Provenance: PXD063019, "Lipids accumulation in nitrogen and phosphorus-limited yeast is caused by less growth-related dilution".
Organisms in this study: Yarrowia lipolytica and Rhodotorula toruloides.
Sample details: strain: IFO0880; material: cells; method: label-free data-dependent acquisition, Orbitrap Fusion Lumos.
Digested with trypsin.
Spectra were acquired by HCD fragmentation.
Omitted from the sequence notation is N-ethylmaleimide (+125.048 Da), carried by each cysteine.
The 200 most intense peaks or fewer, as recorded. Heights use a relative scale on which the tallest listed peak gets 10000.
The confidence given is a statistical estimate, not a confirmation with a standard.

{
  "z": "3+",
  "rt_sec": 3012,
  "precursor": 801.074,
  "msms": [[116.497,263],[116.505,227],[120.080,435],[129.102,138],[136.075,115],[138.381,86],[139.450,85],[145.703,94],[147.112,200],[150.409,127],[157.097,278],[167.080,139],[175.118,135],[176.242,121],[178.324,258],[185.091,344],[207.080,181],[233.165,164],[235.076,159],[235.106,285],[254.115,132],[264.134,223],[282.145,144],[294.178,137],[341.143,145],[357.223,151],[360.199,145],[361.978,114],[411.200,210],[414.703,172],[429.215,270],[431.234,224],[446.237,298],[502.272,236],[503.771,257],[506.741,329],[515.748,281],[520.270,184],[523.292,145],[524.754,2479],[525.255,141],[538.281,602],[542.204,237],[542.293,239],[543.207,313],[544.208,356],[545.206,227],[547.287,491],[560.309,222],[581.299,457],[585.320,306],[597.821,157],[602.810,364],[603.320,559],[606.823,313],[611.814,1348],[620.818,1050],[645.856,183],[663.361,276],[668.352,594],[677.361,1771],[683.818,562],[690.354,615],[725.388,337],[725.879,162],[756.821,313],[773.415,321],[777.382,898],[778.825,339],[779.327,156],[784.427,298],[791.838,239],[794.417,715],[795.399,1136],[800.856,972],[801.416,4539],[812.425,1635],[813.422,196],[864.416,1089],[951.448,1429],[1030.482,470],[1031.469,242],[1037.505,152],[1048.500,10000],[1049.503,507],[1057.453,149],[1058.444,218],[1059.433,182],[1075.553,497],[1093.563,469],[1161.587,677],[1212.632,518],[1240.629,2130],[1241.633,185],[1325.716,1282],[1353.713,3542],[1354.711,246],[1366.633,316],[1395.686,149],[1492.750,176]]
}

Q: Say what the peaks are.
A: immonium F (120.080) | int PS-CO (157.097) | int PS-H2O (167.080) | y1 (175.118) | int PS (185.091) | int SF (235.106) | int PSP-H2O (264.134) | int PSP (282.145) | b3 (357.223) | y3 (360.199) | int PPSF (429.215) | y4 (431.234) | b9-H2O++ (446.237) | y5 (502.272) | b10++ (503.771) | y11-H2O++ (515.748) | b5-H2O (523.292) | y11++ (524.754) | y11++ isotope (525.255) | b11-H2O++ (538.281) | int PPSFL (542.293) | b11++ (547.287) | y12++ (581.299) | y6 (603.320) | b12-H2O++ (611.814) | b12++ (620.818) | b13-H2O++ (668.352) | b13++ (677.361) | y7 (690.354) | b7 (725.388) | y8 (777.382) | a8 (784.427) | b8-H2O (794.417) | y16++ (795.399) | b8 (812.425) | b8 isotope (813.422) | y9 (864.416) | y10 (951.448) | y11-H2O (1030.482) | y11-NH3 (1031.469) | y11 (1048.500) | y11 isotope (1049.503) | b11-H2O (1075.553) | b11 (1093.563) | y12 (1161.587) | a12 (1212.632) | b12 (1240.629) | b12 isotope (1241.633) | a13 (1325.716) | b13 (1353.713) | b13 isotope (1354.711) | y14 (1395.686) | y15 (1492.750)

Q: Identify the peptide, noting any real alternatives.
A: {"LSRPSPSSPPSFLPSSSSTAANAR": "99%"}

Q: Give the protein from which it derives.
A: BY PROTMAP: gi|472581845|gb|EMS19560.1| WD repeat protein 44 [Rhodosporidium toruloides NP11] gi|647402584|emb|CDR48817.1| RHTO0S20e02036g1_1 [Rhodosporidium toruloides] (FGENESH: predicted gene_15.86, A0A0K3CMQ7, Rhodotorula toruloides), residues 139 to 162.